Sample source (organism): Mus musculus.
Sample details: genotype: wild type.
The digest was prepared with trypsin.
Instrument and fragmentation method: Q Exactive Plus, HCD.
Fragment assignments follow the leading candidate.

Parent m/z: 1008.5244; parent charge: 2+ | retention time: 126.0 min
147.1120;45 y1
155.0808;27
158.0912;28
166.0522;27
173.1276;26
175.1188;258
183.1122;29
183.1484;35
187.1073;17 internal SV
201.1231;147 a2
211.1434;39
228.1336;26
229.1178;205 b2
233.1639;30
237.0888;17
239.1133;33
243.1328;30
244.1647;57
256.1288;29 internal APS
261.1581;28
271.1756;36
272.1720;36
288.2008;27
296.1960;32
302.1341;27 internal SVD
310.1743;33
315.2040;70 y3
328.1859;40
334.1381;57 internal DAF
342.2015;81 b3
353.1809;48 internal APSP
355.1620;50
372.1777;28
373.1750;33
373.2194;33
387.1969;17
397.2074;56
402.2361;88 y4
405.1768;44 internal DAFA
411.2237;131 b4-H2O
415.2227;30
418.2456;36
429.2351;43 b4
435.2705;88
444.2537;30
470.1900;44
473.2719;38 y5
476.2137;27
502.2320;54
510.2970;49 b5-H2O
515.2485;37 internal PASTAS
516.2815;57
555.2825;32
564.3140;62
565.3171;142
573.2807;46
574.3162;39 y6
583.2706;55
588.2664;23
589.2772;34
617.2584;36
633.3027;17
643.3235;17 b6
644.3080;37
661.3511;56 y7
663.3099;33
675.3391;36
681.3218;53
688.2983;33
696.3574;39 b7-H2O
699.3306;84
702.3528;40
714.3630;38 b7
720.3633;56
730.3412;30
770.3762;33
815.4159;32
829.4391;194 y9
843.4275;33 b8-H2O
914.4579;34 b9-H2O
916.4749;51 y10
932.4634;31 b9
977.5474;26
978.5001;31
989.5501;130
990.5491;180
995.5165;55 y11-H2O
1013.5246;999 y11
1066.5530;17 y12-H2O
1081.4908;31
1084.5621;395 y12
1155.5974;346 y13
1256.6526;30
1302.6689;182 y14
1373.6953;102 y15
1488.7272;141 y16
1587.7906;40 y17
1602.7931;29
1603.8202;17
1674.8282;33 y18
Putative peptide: DLLSVDAFAAPSPASTASPAK [99%]
Mods: none
Precursor error: +6.5 ppm
Matched intensity: 58%
Backbone bonds with an ion: 17 of 20
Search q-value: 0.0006
Protein match: Clathrin coat assembly protein AP180 (Snap91, Q61548)
Position in protein: 610-630
Species: Mus musculus
Neutral mass: 2015.034 Da
Peptide ends: one end was not made by the enzyme
Stretches of unproven order: D1-L2, P13-A14, P19-A20